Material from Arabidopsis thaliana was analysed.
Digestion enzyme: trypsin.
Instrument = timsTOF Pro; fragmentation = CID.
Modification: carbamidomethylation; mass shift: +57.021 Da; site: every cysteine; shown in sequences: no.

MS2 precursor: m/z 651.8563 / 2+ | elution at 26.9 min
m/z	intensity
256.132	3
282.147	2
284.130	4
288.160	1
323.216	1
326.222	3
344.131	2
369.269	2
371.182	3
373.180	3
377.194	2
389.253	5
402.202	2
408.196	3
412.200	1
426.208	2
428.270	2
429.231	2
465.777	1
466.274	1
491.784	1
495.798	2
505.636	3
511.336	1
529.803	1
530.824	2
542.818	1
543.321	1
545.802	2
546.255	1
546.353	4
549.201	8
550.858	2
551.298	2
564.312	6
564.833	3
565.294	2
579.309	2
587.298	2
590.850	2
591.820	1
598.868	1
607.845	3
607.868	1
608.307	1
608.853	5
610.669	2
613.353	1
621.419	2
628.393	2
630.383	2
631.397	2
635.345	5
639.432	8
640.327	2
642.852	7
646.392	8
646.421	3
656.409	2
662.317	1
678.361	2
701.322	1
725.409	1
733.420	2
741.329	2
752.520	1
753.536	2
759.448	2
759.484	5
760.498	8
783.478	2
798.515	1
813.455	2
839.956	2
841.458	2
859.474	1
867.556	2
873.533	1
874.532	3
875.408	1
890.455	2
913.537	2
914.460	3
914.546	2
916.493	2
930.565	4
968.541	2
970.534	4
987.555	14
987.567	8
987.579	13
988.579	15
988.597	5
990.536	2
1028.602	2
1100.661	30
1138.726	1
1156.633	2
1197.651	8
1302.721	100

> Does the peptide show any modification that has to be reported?
No modifications to list.

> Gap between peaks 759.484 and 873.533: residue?
Gap 114.049: asparagine (N), residue mass 114.043.

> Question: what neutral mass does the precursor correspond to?
1301.698 Da; that is (m/z − 1.00728) times 2.

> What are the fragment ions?
646.392 (y5), 759.484 (y6 +I), 873.533 (y7 +N), 465.777 (y8++ +G), 987.555 (y9 +G), 1100.661 (y10 +I), 373.180 (b4), 914.460 (b9), 628.393 (y5-H2O), 970.534 (y9-NH3), 1197.651 (y11-H2O), 741.329 (b8-NH3), 288.160 (a3), 642.852 (parent-H2O++), 466.274 (y8++ isotope)

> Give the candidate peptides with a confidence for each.
SDIGGNITRLEK, 98%